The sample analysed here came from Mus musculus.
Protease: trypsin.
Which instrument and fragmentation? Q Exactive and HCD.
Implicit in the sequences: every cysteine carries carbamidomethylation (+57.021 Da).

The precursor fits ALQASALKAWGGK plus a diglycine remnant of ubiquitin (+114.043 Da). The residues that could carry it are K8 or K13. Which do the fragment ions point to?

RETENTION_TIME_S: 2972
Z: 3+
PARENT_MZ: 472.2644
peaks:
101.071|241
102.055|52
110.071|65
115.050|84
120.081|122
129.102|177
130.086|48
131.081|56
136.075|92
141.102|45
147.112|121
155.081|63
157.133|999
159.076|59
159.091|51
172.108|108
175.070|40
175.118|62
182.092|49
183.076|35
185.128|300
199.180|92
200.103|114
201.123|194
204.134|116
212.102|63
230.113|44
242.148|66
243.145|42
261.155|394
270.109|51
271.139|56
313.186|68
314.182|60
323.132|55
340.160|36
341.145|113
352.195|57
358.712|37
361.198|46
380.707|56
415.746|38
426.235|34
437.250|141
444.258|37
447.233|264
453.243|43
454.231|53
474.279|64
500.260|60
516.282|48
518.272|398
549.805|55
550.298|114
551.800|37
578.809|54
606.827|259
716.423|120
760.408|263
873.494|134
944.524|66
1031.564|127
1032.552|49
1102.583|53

Modified at K8: ALQASALK(+114.04)AWGGK. y1 at 147.112, y4 at 447.233 and y5 at 518.272 will fit K8 but will not fit K13.

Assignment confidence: 99%
Peak labels:
101.071  imm. Q
115.050  internal GG
129.102  y1-18
130.086  y1-17
131.081  y3(2+)
147.112  y1
157.133  a2
159.076  internal AS
159.091  imm. W
172.108  internal QA-28
185.128  b2
200.103  internal QA
204.134  y2
212.102  internal ASA-18
230.113  internal ASA
242.148  internal LQ
243.145  y3-18
261.155  y3
313.186  b3
314.182  internal K(+114.04)A
380.707  y6(2+)
437.250  y7(2+)
447.233  y4
453.243  b5-18
454.231  b5-17
500.260  internal K(+114.04)AW
516.282  y9(2+)
518.272  y5
551.800  y10(2+)
606.827  y11-18(2+)
760.408  y6
873.494  y7
944.524  y8
1031.564  y9